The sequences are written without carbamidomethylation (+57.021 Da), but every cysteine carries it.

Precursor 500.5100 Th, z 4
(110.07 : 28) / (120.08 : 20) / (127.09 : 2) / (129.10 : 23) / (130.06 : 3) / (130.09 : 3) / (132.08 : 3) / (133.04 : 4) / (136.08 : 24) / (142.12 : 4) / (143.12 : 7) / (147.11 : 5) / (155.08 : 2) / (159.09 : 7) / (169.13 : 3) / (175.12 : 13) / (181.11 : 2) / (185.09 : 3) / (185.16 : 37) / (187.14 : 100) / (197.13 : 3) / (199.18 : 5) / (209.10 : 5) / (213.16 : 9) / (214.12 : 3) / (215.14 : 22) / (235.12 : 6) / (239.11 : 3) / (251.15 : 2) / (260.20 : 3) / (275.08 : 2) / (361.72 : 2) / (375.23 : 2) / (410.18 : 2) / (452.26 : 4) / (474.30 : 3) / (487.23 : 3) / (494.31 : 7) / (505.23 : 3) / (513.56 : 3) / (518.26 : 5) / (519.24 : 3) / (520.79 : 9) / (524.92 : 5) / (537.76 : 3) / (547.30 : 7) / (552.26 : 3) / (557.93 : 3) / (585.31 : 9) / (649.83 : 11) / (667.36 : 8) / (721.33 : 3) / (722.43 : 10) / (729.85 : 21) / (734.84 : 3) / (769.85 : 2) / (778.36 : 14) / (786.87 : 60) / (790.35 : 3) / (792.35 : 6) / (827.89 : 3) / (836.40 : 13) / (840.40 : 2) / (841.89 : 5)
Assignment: TLLVNCEEHSRIPFQR
Certainty: 0.99
Monoisotopic mass: 1998.0105 Da
Matched intensity: 68%
From protein: Collagen alpha-1(XV) chain (COL15A1, P39059)
Taxon: Homo sapiens
Observed mass: 1998.011 Da
Order not fixed by the main ion series: T1-L2, S10-I12, P13-Q15
Annotated peaks: a(2) = 187.14, y(12)^2 = 786.87, internal LV-CO = 185.16, immonium H = 110.07, b(2) = 215.14, y(11)^2 = 729.85, immonium F = 120.08, y(12)-NH3^2 = 778.36, y(1) = 175.12, y(13)^2 = 836.40, y(10)^2 = 649.83, internal LV = 213.16, y(8)^2 = 520.79, y(9)^2 = 585.31, y(4) = 547.30, y(12)^3 = 524.92, immonium C(cam) = 133.04, y(7)^2 = 452.26, internal VN = 214.12, y(13)^3 = 557.93, y(11)-NH3^2 = 721.33, y(13)-NH3^2 = 827.89, b(2)-H2O = 197.13, internal LVNC = 487.23, internal NC = 275.08

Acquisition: Sample origin: Homo sapiens. Sample conditions: material: urine; clinical group: healthy; extract: protein fraction (ultrafiltration retentate, digested); fraction: fraction 7-9; method: LC-MS/MS, Q Exactive. Fragmentation technique: HCD.